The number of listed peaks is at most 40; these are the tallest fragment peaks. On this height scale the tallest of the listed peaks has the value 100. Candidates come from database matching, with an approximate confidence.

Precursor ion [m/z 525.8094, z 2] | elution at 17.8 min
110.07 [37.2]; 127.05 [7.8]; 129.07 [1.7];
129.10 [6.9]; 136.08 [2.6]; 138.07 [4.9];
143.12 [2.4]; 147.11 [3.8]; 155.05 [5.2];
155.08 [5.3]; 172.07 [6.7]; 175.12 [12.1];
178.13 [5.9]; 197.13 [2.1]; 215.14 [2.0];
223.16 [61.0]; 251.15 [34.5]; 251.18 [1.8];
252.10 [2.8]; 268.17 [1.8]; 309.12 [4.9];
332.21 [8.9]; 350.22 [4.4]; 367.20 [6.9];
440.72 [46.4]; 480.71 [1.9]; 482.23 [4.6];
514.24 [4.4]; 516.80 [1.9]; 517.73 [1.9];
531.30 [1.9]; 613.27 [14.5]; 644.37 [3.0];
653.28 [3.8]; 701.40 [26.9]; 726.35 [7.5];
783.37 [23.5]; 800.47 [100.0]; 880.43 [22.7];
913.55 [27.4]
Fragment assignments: 175.12 is y1, 531.30 is y4, 644.37 is y5, 701.40 is y6, 800.47 is y7, 913.55 is y8, 251.15 is b2, 350.22 is b3, 332.21 is b3-H2O, 223.16 is a2, 516.80 is p-H2O²⁺, 110.07 is H immonium
ID: HIVGLQLDR 99%
Mods: none
Mass error: +5.8 ppm
Matched intensity: 61%
Backbone bonds with an ion: 6 of 8
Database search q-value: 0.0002
Neutral mass: 1049.604 Da
Probable co-eluting peptide: GNPGIMDGYK (2+), giving 147.11 is y1, 172.07 is b2, 367.20 is y3, 482.23 is y4, 613.27 is y5, 726.35 is y6, 783.37 is y7, 880.43 is y8

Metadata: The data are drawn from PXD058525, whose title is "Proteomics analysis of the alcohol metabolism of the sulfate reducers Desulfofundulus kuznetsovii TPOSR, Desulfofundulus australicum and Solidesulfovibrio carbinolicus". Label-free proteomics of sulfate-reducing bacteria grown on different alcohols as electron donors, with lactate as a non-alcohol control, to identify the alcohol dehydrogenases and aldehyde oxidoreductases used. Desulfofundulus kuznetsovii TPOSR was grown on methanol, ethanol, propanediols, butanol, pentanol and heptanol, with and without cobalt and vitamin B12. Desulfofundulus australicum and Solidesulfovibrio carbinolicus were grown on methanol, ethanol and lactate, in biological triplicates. The sample: material: cells; genotype: wild type; treatment: electron donor: ethanol; dose: 20 mM; medium: sulfate basal medium with cobalt and vitamin B12; time: mid-exponential phase. The proteins had been digested by trypsin. MS instrument: Orbitrap Exploris 480 | fragmentation: HCD.